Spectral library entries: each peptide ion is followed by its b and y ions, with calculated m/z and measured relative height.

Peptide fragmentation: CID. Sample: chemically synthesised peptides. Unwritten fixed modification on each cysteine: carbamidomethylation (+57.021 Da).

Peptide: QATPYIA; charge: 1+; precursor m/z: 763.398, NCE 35
301.151	20	b3+
366.202	20	y3+
463.255	999	y4+
561.267	110	b5+
564.303	180	y5+
635.340	10	y6+
674.351	889	b6+

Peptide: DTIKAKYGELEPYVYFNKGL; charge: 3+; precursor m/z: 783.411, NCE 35
317.218	50	y3+
330.166	30	b3+
431.261	80	y4+
458.261	30	b4+
503.764	20	b9++
529.298	100	b5+
550.792	719	y9++
560.306	70	b10++
578.330	200	y5+
624.827	490	b11++
657.393	40	b6+
671.856	20	y11++
673.354	90	b12++
736.377	20	y12++
741.393	649	y6+
754.885	190	b13++
764.888	80	y13++
804.419	270	b14++
820.456	40	b7+
840.461	280	y7+
846.419	20	y14++
877.478	100	b8+
885.951	320	b15++
910.467	40	y15++
945.985	230	y16++
959.485	170	b16++
1003.525	150	y8+
1006.520	60	b9+
1010.033	200	y17++
1016.507	390	b17++
1066.575	40	y18++
1080.554	140	b18++
1100.578	999	y9+
1109.065	10	b19++
1117.099	50	y19++
1119.604	100	b10+
1229.620	100	y10+
1248.647	509	b11+
1342.704	30	y11+

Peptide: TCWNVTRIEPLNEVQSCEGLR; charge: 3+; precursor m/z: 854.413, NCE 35
262.086	30	b2+
345.224	80	y3+
425.198	10	y7++
448.165	30	b3+
459.716	40	b7++
474.267	70	y4+
516.258	30	b8++
562.208	20	b4+
580.779	180	b9++
596.275	30	y10++
629.306	60	b10++
634.298	170	y5+
652.817	10	y11++
661.276	80	b5+
685.848	140	b11++
701.343	999	y12++
721.330	470	y6+
742.869	170	b12++
762.324	30	b6+
765.865	140	y13++
807.391	559	b13++
822.406	110	y14++
849.388	30	y7+
900.457	100	y15++
918.425	80	b7+
920.954	330	b15++
948.457	300	y8+
950.981	360	y16++
964.470	150	b16++
1000.515	100	y17++
1031.509	160	b8+
1044.485	60	b17++
1057.537	220	y18++
1077.499	120	y9+
1109.007	140	b18++
1137.518	50	b19++
1150.576	709	y19++
1160.552	719	b9+
1191.542	150	y10+
1194.060	200	b20++
1304.626	20	y11+
1370.688	70	b11+
1401.679	200	y12+
1484.731	20	b12+
1613.774	20	b13+
1712.842	10	b14+

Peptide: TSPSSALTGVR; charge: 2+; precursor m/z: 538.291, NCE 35
189.087	20	b2+
331.209	20	y3+
432.257	20	y4+
444.251	999	y9++
545.341	20	y5+
616.378	10	y6+
644.325	10	b7+
703.410	20	y7+
745.373	10	b8+
887.495	90	y9+

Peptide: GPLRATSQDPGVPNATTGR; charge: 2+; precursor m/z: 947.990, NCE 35
716.369	40	y7+
919.479	20	y18++
926.469	999	b9+
969.511	979	y10+
1179.612	30	b12+

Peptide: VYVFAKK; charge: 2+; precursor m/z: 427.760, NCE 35
147.113	30	y1+
263.139	380	b2+
275.208	10	y2+
296.694	20	y5++
346.245	50	y3+
362.207	70	b3+
378.226	90	y6++
493.313	340	y4+
509.276	10	b4+
580.313	30	b5+
592.382	999	y5+
708.408	10	b6+
755.445	140	y6+

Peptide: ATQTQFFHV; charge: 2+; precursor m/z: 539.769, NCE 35
173.092	50	b2+
255.145	230	y2+
301.151	60	b3+
402.214	470	y3+
453.727	999	y7++
481.230	190	b8++
504.251	160	y8++
549.282	579	y4+
677.341	420	y5+
778.388	599	y6+
824.394	130	b7+
906.447	240	y7+

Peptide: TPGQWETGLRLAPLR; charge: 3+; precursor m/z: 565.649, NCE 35
199.108	38	b2+
384.188	63	b4+
385.256	25	y3+
448.295	38	y8++
456.293	13	y4+
498.819	215	y9++
655.846	13	b12++
656.380	784	y11++
699.310	25	b6+
720.410	215	y12++
748.920	999	y13++
760.915	25	b14++
797.447	51	y14++

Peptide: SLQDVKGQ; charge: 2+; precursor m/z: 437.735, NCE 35
201.123	250	b2+
204.098	40	y2+
329.182	440	b3+
332.193	140	y3+
336.190	10	b6++
337.677	999	y6++
364.701	20	b7++
394.219	60	y7++
431.261	110	y4+
444.209	20	b4+
543.277	90	b5+
546.288	410	y5+
671.372	20	b6+
674.347	519	y6+
728.394	20	b7+

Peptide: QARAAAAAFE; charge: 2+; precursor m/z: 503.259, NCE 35
148.060	50	y1+
285.161	20	b6++
295.129	579	y2+
320.680	20	b7++
356.204	300	b3+
366.166	140	y3+
427.241	20	b4+
429.733	999	b9++
437.203	70	y4+
498.278	10	b5+
569.315	80	b6+
579.277	20	y6+
640.353	270	b7+
650.314	20	y7+
711.390	959	b8+
806.416	20	y8+
858.458	280	b9+

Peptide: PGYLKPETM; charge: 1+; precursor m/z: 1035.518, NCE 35
318.145	300	b3+
431.229	599	b4+
477.201	90	y4+
559.324	999	b5+
605.296	200	y5+
656.377	40	b6+
718.380	80	y6+
785.419	260	b7+
881.444	100	y7+
886.467	539	b8+
938.465	60	y8+

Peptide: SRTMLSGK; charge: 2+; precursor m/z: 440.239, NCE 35
147.113	214	y1+
204.134	303	y2+
238.618	36	b4++
244.140	71	b2+
268.149	18	y5++
291.166	553	y3+
338.676	71	b6++
345.188	54	b3+
367.187	54	b7++
396.723	71	y7++
404.250	357	y4+
476.229	196	b4+
535.291	71	y5+
589.313	856	b5+
636.339	303	y6+
676.345	803	b6+
733.366	999	b7+